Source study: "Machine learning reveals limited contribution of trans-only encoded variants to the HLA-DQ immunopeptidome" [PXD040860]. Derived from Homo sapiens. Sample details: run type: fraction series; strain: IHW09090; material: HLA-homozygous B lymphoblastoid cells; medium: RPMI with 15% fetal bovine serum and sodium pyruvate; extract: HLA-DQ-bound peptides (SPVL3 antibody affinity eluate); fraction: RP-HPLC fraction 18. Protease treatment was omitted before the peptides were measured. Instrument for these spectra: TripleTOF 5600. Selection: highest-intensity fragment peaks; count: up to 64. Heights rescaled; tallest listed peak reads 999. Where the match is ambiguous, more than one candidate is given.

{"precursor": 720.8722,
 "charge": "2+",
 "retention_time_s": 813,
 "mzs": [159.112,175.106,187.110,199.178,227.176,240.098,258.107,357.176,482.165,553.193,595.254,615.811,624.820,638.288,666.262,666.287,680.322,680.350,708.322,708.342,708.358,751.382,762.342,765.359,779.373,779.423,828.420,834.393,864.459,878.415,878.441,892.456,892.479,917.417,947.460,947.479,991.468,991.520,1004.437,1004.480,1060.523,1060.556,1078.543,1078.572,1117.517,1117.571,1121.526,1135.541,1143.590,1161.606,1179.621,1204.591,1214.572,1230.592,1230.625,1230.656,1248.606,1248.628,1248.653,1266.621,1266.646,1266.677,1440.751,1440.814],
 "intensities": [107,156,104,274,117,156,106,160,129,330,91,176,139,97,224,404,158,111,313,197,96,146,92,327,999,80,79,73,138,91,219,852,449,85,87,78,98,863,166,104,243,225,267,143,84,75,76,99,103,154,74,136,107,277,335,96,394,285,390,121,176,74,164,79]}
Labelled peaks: 175.106 is y2 | 1214.572 is y12 | 227.176 is b2 | 708.322 is b6 | 779.373 is b7 | 892.456 is b8 | 991.520 is b9 | 1078.543 is b10 | 1179.621 is b11 | 1266.621 is b12 | 762.342 is b7-NH3 | 1060.556 is b10-H2O | 1161.606 is b11-H2O | 1248.628 is b12-H2O | 624.820 is b12-H2O++ | 199.178 is a2 | 864.459 is a8 | 482.165 is DDNH internal
Best match: IIDDNHAIVSTSVG - near certain, 99%
Elemental formula: C61H101N17O23
Taxon: Homo sapiens
Observed mass: 1439.730 Da
Residues the ladder does not order: D3-H6, V13-G14